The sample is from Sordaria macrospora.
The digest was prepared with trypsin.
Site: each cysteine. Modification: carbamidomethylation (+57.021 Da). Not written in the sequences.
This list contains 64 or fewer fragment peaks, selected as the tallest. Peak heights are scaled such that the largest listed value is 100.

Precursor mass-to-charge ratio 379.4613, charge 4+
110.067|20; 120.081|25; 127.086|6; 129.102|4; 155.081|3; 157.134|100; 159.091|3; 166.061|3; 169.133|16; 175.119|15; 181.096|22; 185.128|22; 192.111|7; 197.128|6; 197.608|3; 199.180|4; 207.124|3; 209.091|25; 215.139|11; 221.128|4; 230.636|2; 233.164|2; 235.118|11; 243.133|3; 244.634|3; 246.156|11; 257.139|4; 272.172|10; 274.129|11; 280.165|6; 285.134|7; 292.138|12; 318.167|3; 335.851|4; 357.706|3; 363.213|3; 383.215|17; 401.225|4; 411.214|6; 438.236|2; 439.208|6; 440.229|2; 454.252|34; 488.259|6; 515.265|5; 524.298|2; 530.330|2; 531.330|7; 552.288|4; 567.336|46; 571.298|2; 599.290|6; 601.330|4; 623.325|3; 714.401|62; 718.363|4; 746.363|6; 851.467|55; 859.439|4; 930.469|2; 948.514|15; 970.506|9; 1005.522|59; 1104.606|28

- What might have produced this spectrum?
  #1 AIEPVGPHFLAHAR (99%)

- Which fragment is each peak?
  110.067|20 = n/a; 120.081|25 = immonium F; 127.086|6 = int GP-CO; 129.102|4 = n/a; 155.081|3 = int GP; 157.134|100 = a2; 159.091|3 = n/a; 166.061|3 = n/a; 169.133|16 = int PV-CO; 175.119|15 = y1; 181.096|22 = n/a; 185.128|22 = b2; 192.111|7 = y3^2+; 197.128|6 = int PV; 197.608|3 = n/a; 199.180|4 = n/a; 207.124|3 = int PH-CO; 209.091|25 = n/a; 215.139|11 = int IE-CO; 221.128|4 = n/a; 230.636|2 = n/a; 233.164|2 = n/a; 235.118|11 = int PH; 243.133|3 = int IE; 244.634|3 = n/a; 246.156|11 = y2; 257.139|4 = int HF-CO; 272.172|10 = n/a; 274.129|11 = n/a; 280.165|6 = n/a; 285.134|7 = int HF; 292.138|12 = int GPH; 318.167|3 = n/a; 335.851|4 = y9^3+; 357.706|3 = y6^2+; 363.213|3 = n/a; 383.215|17 = y3; 401.225|4 = y11^3+; 411.214|6 = n/a; 438.236|2 = n/a; 439.208|6 = int GPHF; 440.229|2 = n/a; 454.252|34 = y4; 488.259|6 = int PVGPH; 515.265|5 = n/a; 524.298|2 = n/a; 530.330|2 = n/a; 531.330|7 = n/a; 552.288|4 = n/a; 567.336|46 = y5; 571.298|2 = n/a; 599.290|6 = n/a; 601.330|4 = y11^2+; 623.325|3 = n/a; 714.401|62 = y6; 718.363|4 = n/a; 746.363|6 = n/a; 851.467|55 = y7; 859.439|4 = n/a; 930.469|2 = n/a; 948.514|15 = y8; 970.506|9 = n/a; 1005.522|59 = n/a; 1104.606|28 = y10

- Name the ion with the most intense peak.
  The identity of the m/z 157.134 peak is a2: the first 2 residues (AI), charge 1+, minus CO.

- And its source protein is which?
  J domain-containing protein (SMACR_01211, A0A8S8ZQ27), residues 37 to 50.

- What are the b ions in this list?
  b2.